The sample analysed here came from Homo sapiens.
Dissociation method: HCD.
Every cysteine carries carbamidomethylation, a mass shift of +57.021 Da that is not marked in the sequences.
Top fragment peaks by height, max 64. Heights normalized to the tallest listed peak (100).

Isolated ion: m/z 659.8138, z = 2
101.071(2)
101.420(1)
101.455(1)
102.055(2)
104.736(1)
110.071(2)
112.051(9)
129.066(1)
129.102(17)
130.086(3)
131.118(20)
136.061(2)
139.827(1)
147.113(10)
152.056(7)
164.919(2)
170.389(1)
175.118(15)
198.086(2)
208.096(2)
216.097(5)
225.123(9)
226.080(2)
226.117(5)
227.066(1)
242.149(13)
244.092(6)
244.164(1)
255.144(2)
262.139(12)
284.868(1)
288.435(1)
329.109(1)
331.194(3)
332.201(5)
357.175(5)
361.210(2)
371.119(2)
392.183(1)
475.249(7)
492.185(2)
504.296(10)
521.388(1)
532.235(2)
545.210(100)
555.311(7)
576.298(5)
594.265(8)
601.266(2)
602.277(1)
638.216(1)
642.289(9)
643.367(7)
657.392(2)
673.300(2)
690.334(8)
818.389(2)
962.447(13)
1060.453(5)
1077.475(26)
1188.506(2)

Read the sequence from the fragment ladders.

The precursor ion at m/z 659.8138 carries charge 2+, so its neutral mass is 1317.613 Da.

The y ions, taken from the C-terminus, build up from water plus a proton (19.018):
y1 147.113: +128.095 = K
y2 262.139: +115.026 = D
y3 361.210: +99.071 = V
y4 475.249: +114.039 = N
y5 576.298: +101.049 = T
y6 690.334: +114.036 = N
y7 818.389: +128.055 = Q
y9 962.447: +144.058 = a mass that would fit G + S
y10 1077.475: +115.028 = D
Whole peptide (MH+) minus the last y ion: 241.15 = a mass that would fit L/I + Q

b ladder from the N-terminus, baseline proton = 1.007:
b2 242.149: +241.142 = a mass that would fit L/I + Q
b3 357.175: +115.026 = D

So far the sequence reads <gap 241.142>D<gap 144.058>QNTNVDK, with masses in place of the unread parts.

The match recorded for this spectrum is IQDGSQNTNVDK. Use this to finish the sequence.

241.142 = IQ (calculated 241.143)
144.058 = GS (calculated 144.053)
Its calculated mass is 1317.616 Da, and the precursor gives 1317.613.

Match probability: 0.99
Ions assigned: 147.113 = y1; 262.139 = y2; 361.210 = y3; 475.249 = y4; 576.298 = y5; 690.334 = y6; 818.389 = y7; 962.447 = y9; 1077.475 = y10; 242.149 = b2; 357.175 = b3; 129.102 = y1-H2O; 130.086 = y1-NH3; 1060.453 = y10-NH3; 1188.506 = y11-NH3; 594.265 = y11-H2O 2+; 225.123 = b2-NH3; 101.071 = immonium Q